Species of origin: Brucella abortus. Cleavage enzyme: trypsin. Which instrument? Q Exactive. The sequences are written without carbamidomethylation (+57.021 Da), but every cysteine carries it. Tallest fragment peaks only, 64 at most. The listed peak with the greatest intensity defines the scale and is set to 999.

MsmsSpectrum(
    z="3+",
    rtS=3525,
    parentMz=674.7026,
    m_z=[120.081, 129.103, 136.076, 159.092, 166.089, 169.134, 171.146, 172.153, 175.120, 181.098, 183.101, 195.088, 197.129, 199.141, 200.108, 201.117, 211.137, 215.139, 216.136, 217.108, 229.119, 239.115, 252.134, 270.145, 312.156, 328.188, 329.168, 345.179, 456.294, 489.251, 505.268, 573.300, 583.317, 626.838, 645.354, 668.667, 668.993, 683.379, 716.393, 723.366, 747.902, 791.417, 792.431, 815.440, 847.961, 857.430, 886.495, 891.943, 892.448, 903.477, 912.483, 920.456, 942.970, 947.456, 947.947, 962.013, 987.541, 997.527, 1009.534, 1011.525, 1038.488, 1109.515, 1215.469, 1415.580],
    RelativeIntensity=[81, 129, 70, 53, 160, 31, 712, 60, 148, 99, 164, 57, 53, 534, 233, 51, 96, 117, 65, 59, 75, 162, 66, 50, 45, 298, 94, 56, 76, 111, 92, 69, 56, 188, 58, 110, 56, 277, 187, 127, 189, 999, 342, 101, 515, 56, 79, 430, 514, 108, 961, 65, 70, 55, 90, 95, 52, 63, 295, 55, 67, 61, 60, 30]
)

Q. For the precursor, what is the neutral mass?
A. It comes to 2021.086 Da, via (m/z − 1.00728) × 3.

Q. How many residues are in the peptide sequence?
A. 18 residues long.

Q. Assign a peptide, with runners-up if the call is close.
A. VVEISELSRPPMPMPIAR (99%)

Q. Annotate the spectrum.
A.
* 175.12 = y1
* 229.12 = internal VE
* 328.19 = b3
* 456.29 = y4
* 505.27 = y9^2+
* 583.32 = y10^2+
* 626.84 = y11^2+
* 683.38 = y12^2+
* 747.90 = y13^2+
* 791.42 = y14^2+
* 847.96 = y15^2+
* 903.48 = y16-H2O^2+
* 912.48 = y8
* 962.01 = y17^2+
* 1009.53 = y9

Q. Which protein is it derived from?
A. Omp28, immunoreactive 28 kDa outer membrane protein (omp28, F8WJR8), residues 198 to 215.

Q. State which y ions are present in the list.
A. y1, y4, y8, y9, y10, y11, y12, y13, y14, y15 and y17.

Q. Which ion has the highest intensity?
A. It is y14^2+ at m/z 791.417: the last 14 residues (SELSRPPMPMPIAR), charge 2+.